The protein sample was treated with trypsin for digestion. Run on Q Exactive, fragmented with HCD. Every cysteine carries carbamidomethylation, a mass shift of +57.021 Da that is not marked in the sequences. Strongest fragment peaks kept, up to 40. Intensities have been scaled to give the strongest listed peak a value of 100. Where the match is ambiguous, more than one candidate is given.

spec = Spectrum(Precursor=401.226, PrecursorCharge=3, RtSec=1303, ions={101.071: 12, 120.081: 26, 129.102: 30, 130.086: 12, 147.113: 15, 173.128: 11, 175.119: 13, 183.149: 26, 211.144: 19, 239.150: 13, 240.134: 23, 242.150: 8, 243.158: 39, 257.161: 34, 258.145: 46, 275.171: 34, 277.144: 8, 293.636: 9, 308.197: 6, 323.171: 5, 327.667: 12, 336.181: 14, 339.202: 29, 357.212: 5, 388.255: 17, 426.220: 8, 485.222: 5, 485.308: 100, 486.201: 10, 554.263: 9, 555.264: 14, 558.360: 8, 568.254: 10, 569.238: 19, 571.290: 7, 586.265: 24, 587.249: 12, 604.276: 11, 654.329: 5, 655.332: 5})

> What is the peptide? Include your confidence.
1) QKMDTLPIQK [confident]

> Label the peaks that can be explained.
  147.11 y1
  275.17 y2
  388.26 y3
  485.31 y4
  243.16 y4++
  257.16 b2
  604.28 b5
  129.10 y1-H2O
  130.09 y1-NH3
  258.15 y2-NH3
  239.15 b2-H2O
  240.13 b2-NH3
  120.08 b2-H2O++
  485.22 b4-H2O
  486.20 b4-NH3
  586.27 b5-H2O
  587.25 b5-NH3
  293.64 b5-H2O++
  101.07 a1
  183.15 int. LP-CO
  211.14 int. LP
  242.15 int. IQ
  339.20 int. PIQ

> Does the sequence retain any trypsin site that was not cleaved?
After K2; 1 in total.